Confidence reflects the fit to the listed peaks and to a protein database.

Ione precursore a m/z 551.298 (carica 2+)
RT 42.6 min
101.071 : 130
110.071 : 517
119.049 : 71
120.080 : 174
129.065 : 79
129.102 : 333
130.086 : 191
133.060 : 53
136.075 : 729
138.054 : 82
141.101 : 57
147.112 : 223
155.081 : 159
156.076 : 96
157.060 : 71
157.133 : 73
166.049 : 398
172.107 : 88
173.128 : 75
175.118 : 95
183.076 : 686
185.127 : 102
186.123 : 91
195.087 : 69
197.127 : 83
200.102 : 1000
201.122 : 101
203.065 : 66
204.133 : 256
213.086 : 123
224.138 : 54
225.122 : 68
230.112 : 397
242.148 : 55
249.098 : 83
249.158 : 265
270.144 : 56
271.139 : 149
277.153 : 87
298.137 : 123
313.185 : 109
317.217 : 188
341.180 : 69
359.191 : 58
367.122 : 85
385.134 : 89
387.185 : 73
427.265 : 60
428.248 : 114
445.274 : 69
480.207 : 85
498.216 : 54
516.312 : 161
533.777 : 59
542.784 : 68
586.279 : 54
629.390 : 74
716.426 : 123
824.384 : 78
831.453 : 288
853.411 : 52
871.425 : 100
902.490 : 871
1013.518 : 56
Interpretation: AQAN[Deamidated]SLAQLGK, secure
Chemical formula: C46H80N14O17
Bonds covered: 9 of 10
Protein match: Fructose-bisphosphate aldolase (bma-aldo-1, A0A0H5S7G0)
Position in protein: 332-342
Peak assignments:
- imm Q, 101.071
- y1-18, 129.102
- y1-17, 130.086
- y1, 147.112
- int. LA-28, 157.133
- a2, 172.107
- int. SL-28, 173.128
- b2-17, 183.076
- int. LA, 185.127
- y2-18, 186.123
- b2, 200.102
- int. SL, 201.122
- int. N[Deamidated]S, 203.065
- y2, 204.133
- int. QL, 242.148
- b3, 271.139
- int. LAQ, 313.185
- y3, 317.217
- int. AN[Deamidated]SL, 387.185
- y4-18, 427.265
- y4-17, 428.248
- y4, 445.274
- y5, 516.312
- prec-17^2, 542.784
- b6, 586.279
- y6, 629.390
- y7, 716.426
- y8, 831.453
- y9, 902.490
- y10-17, 1013.518

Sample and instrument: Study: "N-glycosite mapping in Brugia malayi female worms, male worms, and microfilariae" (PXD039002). organism=Brugia malayi. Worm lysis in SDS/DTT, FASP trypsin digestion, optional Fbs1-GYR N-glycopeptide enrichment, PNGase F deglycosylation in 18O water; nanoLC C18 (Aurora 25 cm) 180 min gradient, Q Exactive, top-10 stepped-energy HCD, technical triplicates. Conditions of this sample: material: microfilariae; time: microfilariae; treatment: PNGase F deglycosylation in 18O water; extract: total tryptic peptides (no enrichment). Cleaved with trypsin. Acquisition: HCD on Q Exactive.